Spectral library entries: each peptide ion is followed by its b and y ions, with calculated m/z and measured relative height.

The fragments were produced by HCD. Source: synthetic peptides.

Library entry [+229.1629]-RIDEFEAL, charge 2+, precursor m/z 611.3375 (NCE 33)
132.10	14	y1
203.14	18	y2
372.22	18	b4 2+
386.27	2	b1
445.75	14	b5 2+
510.27	100	b6 2+
545.79	68	b7 2+
614.38	9	b3
743.42	4	b4
890.49	4	b5
1019.54	19	b6
1090.57	8	b7

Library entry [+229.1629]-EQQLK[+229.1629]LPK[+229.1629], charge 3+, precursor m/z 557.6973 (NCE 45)
359.21	29	b1
376.28	24	y1
472.34	8	y4 2+
473.33	100	y2
487.27	24	b2
528.88	3	y5 2+
543.34	26	b5 2+
586.41	20	y3
592.91	3	y6 2+
599.88	6	b6 2+
615.33	40	b3
648.41	2	b7 2+
656.94	5	y7 2+
728.41	29	b4
943.67	2	y4
1085.67	4	b5
1198.76	1	b6

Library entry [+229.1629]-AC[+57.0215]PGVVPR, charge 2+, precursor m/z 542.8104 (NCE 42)
175.12	44	y1
272.17	100	y2
301.21	24	b1
312.70	1	y6 2+
371.24	6	y3
461.24	39	b2
470.31	2	y4
527.33	4	y5
615.31	44	b4
624.38	27	y6
714.38	54	b5
784.41	14	y7
813.45	16	b6

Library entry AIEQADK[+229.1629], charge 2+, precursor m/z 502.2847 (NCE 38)
185.13	48	b2
376.28	99	y1
491.30	79	y2
562.34	100	y3
690.40	36	y4
819.44	30	y5

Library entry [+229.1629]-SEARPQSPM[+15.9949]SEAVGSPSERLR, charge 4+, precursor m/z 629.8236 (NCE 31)
175.12	25	y1
222.66	50	y3 2+
337.20	50	b4 2+
379.22	25	y6 2+
446.24	75	b2
536.30	50	y10 2+
615.31	50	b9 2+
691.02	100	y19 3+
723.35	75	b11 2+
757.43	25	y6
758.87	100	b12 2+
766.38	75	y14 2+
781.39	25	b20 3+
880.43	25	b15 2+

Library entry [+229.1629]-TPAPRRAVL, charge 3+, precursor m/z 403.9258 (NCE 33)
132.10	19	y1
231.17	3	y2
331.22	100	b1
356.23	4	y6 2+
376.73	5	b5 2+
391.75	2	y7 2+
440.28	31	y8 2+
454.79	2	b6 2+
458.31	7	y4
499.31	27	b3
539.84	2	b8 2+

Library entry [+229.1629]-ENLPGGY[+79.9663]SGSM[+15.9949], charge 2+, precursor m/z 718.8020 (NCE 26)
166.05	60	y1
253.09	43	y2
310.11	23	y3
359.21	2	b1
397.14	31	y4
473.26	10	b2
586.34	100	b3
640.17	4	y5
683.39	6	b4
697.19	5	y6
740.41	13	b5
754.21	3	y7
797.44	13	b6
851.26	44	y8
1040.47	44	b7
1127.50	25	b8
1184.52	26	b9
1271.55	15	b10